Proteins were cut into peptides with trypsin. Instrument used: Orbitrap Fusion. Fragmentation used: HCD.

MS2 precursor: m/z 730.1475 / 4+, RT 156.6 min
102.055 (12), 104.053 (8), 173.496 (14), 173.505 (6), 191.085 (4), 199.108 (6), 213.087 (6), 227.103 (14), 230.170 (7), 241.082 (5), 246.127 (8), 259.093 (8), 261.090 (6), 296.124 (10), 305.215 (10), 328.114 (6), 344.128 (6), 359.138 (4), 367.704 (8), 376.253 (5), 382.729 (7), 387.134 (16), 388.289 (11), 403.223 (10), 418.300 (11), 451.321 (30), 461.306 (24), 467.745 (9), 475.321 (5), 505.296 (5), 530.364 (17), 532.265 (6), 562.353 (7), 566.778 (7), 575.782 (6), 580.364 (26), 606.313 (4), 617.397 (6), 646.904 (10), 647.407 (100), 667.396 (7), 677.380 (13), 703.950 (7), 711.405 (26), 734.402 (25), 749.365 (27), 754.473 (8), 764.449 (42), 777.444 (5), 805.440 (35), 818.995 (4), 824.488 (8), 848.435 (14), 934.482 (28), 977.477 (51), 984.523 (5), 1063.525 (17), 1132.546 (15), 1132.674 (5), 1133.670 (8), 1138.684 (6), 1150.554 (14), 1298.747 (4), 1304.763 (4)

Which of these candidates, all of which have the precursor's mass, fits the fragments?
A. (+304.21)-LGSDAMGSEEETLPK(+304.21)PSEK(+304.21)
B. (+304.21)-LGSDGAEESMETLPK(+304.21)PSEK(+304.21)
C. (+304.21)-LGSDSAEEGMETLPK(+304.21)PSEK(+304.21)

It is B, (+304.21)-LGSDGAEESMETLPK(+304.21)PSEK(+304.21).

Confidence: secure
Interpreted peaks:
102.06: immonium E
104.05: immonium M
241.08: internal EE-H2O
259.09: internal EE
261.09: internal ME
305.22: cleaved tag
382.73: y4++
418.30: b1+
451.32: y1+
475.32: b2+
530.36: internal PK(+304.21)
562.35: b3+
580.36: y2+
617.40: internal K(+304.21)PS
647.41: y6++
667.40: y3+
677.38: b4+
703.95: y7++
734.40: b5+
754.47: y8++
764.45: y4+
777.44: a6+
805.44: b6+
819.00: y9++
934.48: b7+
1063.53: b8+
1132.55: b9-H2O+
1150.55: b9+